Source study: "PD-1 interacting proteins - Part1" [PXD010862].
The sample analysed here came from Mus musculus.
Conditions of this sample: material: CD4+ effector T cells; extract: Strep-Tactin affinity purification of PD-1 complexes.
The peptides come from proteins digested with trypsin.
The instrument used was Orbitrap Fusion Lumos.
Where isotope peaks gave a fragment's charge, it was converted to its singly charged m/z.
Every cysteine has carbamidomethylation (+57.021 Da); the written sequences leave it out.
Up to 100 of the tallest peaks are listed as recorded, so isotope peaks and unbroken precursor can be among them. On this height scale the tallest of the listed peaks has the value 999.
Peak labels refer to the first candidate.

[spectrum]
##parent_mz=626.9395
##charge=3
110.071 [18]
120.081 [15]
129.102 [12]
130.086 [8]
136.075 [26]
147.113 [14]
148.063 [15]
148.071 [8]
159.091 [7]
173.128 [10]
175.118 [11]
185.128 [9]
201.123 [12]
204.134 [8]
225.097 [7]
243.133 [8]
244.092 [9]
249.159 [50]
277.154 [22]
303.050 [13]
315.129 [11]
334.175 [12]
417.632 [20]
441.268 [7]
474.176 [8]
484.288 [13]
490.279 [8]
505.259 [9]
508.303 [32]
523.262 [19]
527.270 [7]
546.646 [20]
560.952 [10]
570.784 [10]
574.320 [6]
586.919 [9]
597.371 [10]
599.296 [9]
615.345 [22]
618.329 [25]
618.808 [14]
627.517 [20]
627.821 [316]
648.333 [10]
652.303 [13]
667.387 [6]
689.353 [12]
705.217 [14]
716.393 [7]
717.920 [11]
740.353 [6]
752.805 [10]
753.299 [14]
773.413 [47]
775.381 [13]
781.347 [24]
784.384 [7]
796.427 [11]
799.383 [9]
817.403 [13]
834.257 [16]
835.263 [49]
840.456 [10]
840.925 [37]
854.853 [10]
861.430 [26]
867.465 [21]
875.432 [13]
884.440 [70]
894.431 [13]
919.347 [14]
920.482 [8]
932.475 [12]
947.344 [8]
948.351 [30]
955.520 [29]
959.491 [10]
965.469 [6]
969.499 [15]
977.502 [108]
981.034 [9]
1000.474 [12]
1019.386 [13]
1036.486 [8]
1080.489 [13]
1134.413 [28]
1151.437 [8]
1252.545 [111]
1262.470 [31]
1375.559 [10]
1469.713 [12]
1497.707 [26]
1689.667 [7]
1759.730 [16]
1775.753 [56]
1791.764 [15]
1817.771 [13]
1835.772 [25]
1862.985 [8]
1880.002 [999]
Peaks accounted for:
147.113: y1
505.259: y4
861.430: y7
932.475: y8
225.097: b2
523.262: b5
705.217: b6
834.257: b7
417.632: b7++
947.344: b8
474.176: b8++
129.102: y1-H2O
130.086: y1-NH3
919.347: a8
110.071: Imm-H
Interpretation: HSQAVEELADQLEQTK with an iron(III) ion in place of three protons (+52.911 Da) (unlocalised)
Confidence: 40%
Precursor neutral mass: 1877.797 Da